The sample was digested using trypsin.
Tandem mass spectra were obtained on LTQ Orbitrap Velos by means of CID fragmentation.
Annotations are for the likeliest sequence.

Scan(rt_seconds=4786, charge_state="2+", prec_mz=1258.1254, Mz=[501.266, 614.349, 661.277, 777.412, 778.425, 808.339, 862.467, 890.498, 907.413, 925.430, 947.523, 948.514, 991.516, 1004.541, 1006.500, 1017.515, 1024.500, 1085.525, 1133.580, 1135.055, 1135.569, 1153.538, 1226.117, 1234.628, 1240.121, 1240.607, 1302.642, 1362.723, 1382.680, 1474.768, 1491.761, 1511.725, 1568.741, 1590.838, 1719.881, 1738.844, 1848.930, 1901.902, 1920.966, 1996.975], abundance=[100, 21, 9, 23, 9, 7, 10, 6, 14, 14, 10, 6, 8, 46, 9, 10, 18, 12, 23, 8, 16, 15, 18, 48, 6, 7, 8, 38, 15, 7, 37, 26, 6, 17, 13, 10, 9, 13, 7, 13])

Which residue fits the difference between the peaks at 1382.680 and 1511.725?
Observed difference: 129.045. Matching residue: glutamine (Q) with deamidation. Residue mass: 129.043.

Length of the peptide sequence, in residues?
23 residues in total.

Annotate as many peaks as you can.
y5 at 501.266; y6 at 614.349; y7 at 777.412; y8 at 890.498; b8-H2O at 907.413; b8 at 925.430; y9 at 947.523; y10 at 1004.541; b9 at 1024.500; y20^2 at 1085.525; y11 at 1133.580; y21^2 at 1135.055; b10 at 1153.538; y12 at 1234.628; y13 at 1362.723; b12 at 1382.680; y14 at 1491.761; b13 at 1511.725; b14 at 1568.741; y15 at 1590.838; y16 at 1719.881; b16 at 1738.844; y17 at 1848.930; b17 at 1901.902; b18-H2O at 1996.975

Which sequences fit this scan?
1. VFVSYAEEVEKTQ[+0.9840]GGLYIPDAAK, 99%

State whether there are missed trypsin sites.
Yes, 1; the enzyme did not cut after K11.